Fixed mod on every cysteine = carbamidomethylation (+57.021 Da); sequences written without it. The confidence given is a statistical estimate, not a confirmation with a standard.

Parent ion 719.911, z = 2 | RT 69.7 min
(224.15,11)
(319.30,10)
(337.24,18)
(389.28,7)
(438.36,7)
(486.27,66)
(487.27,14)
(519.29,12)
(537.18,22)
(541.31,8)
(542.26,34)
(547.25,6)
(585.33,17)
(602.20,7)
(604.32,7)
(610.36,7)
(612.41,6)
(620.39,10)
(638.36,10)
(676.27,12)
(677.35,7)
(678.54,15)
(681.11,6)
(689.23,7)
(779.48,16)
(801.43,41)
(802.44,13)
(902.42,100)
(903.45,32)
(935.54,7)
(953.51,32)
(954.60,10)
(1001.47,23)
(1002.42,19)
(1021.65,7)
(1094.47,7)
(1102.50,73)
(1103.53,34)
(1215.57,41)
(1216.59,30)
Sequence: SK[Label:13C(6)15N(2)]ITVTSEVPFSK[Label:13C(6)15N(2)] - secure
Elemental formula: C52[13C]12H107N11[15N]4O21
Matched intensity: 84%
Cleavages seen: 9 of 12
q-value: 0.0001
Organism: Homo sapiens
Precursor neutral mass: 1437.807 Da
Residues whose order the peaks leave open: S7-E8, F11-K13
Explained peaks:
389.28,y3
486.27,y4
585.33,y5
801.43,y7
902.42,y8
1001.47,y9
1102.50,y10
1215.57,y11
676.27,y12++
224.15,b2
337.24,b3
438.36,b4
537.18,b5
638.36,b6
953.51,b9
319.30,b3-H2O
519.29,b5-H2O
620.39,b6-H2O
935.54,b9-H2O
610.36,a6
487.27,y4 13C
802.44,y7 13C
903.45,y8 13C
954.60,b9 13C
1002.42,y9 13C
1103.53,y10 13C
1216.59,y11 13C

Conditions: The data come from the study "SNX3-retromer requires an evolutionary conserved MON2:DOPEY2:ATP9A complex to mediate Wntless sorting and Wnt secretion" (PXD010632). Material from Homo sapiens was analysed. Conditions of this sample: strain: RPE-1; material: cell lysate; extract: GFP nanotrap immunoprecipitation; silac channels: GFP (light), GFP-SNX3 (medium), GFP-SNX12 (heavy). Protein cleavage by trypsin. Setup: LTQ Orbitrap Velos, CID. Fragment m/z values are accurate only to about 0.5.